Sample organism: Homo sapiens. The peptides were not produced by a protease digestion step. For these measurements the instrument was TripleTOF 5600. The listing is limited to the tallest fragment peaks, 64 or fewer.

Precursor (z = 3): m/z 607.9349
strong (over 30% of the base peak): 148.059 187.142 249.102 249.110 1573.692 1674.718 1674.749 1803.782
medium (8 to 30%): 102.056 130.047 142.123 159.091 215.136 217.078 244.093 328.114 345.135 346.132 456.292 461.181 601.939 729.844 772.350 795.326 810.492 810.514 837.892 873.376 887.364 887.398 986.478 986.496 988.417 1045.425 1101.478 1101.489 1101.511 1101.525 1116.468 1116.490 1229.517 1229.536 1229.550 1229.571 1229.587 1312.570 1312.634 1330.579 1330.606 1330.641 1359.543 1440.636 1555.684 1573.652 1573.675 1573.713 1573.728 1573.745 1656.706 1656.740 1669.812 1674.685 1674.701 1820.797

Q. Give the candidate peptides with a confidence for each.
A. LTWQRDGEDQTQDTE, 99%

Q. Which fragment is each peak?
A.
mz,ion
148.059,y1
1674.749,b14
1573.692,b13
249.110,y2
187.142,a2
159.091,W immonium
1330.606,b11
1101.489,b9
130.047,y1-H2O
215.136,b2
1440.636,b12-H2O
1555.684,b13-H2O
729.844,b12^2
986.478,b8
1656.740,b14-H2O
837.892,b14^2
346.132,y3-H2O
1229.550,b10
795.326,y13-H2O^2
1312.570,b11-H2O
102.056,E immonium
601.939,precursor-H2O^3

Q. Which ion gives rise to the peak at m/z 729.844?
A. Peak at m/z 729.844, assigned b12^2: the first 12 residues (LTWQRDGEDQTQ), charge 2+.

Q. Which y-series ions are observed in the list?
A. y1 and y2.